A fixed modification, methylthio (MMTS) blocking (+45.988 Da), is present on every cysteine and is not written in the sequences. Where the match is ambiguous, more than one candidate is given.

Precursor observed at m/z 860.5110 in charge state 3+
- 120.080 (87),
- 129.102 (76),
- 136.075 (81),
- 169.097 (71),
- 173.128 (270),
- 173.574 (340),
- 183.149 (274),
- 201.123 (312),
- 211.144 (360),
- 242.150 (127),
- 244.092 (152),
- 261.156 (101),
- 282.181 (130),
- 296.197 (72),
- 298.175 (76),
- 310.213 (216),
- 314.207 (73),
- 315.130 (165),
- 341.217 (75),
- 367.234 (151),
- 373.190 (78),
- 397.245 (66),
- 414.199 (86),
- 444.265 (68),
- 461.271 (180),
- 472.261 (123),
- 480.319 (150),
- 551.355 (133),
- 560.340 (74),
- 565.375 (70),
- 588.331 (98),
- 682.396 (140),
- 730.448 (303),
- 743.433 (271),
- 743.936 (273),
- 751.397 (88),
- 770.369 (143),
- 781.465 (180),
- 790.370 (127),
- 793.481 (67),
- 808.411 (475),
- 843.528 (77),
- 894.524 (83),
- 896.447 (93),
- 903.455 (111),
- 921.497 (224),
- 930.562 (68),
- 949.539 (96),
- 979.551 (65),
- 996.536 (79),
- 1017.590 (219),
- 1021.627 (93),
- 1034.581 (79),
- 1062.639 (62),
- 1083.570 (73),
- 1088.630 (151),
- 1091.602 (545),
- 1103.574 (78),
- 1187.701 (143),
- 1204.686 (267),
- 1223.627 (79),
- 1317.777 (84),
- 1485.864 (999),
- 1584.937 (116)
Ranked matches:
  SILPLVGIAMVPALLGLIGYHLYR | confident
Molecular formula: C124H203N29O28S | Theoretical neutral mass: 2578.5073 Da | Mass error: +1.5 ppm | Cleavages seen: 12 of 23 | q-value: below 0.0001 | Species: Mus musculus | Neutral mass: 2578.511 Da | Residues the ladder does not order: S1-I2, P4-M10, P12-A13, H21-R24
Marked peaks:
1485.864 y13+
1091.602 y9+
808.411 y6+
201.123 b2+
743.936 y13++ isotope
743.433 y13++
173.128 a2+
1204.686 y10+
921.497 y7+
310.213 PLV internal
367.234 PLVG internal
480.319 PLVGI internal
551.355 PLVGIA internal
282.181 PAL internal
242.150 GIA internal
1584.937 y14+
588.331 y4+
751.397 y5+
1317.777 y11+
136.075 Y immonium
1034.581 y8+
373.190 GIAM internal
341.217 VGIA internal
314.207 b3+
296.197 b3-H2O+
565.375 PALLGL internal
Looks chimeric with: DQAVENILLSPLVVASSLGLVSLGGK, charge 3, m/z 860.50; its peaks: b2+ 244.092, y3+ 261.156, b3+ 315.130, b4+ 414.199, y5+ 461.271, y6+ 560.340, y8+ 730.448, b7+ 770.369, y9+ 843.528, y10+ 930.562, b9+ 996.536, y11+ 1017.590, b10+ 1083.570, y12+ 1088.630, y13+ 1187.701

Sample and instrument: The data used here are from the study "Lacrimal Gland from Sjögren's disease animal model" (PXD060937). Sample: Mus musculus. Recorded for this sample: material: lacrimal gland; strain: BALB/c; health: healthy control; time: 38 weeks of age; extract: urea lysate, S-Trap tryptic digest. The digesting enzyme was trypsin. Spectra from Orbitrap Fusion ETD, fragmentation method HCD.